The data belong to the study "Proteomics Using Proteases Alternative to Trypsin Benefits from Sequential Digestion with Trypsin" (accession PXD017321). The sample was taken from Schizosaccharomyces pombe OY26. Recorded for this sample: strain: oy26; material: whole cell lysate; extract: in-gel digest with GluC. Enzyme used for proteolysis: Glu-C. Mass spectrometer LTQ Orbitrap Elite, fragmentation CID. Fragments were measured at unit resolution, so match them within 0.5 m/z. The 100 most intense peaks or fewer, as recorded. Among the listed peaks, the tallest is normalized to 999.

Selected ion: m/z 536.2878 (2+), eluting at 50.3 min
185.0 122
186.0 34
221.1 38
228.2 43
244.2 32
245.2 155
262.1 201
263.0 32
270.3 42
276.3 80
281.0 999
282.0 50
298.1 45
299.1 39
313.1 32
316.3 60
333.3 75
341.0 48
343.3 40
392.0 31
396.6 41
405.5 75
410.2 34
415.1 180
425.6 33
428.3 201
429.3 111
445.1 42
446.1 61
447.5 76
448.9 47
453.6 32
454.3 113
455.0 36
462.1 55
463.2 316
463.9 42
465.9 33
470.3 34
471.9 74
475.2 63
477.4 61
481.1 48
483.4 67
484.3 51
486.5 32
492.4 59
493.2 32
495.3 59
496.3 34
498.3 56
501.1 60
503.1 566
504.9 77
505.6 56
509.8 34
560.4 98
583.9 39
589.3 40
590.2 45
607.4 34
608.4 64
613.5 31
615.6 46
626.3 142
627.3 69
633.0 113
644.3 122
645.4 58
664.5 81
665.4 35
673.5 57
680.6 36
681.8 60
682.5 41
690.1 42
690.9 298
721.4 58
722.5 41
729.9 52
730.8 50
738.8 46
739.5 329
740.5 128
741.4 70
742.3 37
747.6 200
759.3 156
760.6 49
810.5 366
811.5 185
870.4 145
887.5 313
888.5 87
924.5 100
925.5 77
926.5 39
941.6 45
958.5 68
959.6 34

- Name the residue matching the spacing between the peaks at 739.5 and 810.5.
  They sit 71.0 apart, and that matches alanine (A) (residue mass 71.0).

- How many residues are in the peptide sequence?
  A total of 10 residues.

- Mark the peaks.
  185.0 [b2] | 262.1 [y2] | 313.1 [b3] | 410.2 [b4-H2O] | 428.3 [b4] | 608.4 [b6-H2O] | 626.3 [b6 or y6-H2O] | 644.3 [y6] | 645.4 [y6 isotope] | 739.5 [b7] | 740.5 [b7 isotope] | 759.3 [y7] | 810.5 [b8] | 811.5 [b8 isotope] | 870.4 [y8-NH3] | 887.5 [y8] | 888.5 [y8 isotope] | 924.5 [b9] | 958.5 [y9] | 959.6 [y9 isotope]

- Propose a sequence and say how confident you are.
  LAKDPTLANE (prob. 99%)

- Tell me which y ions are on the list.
  y2, y6, y7, y8 and y9.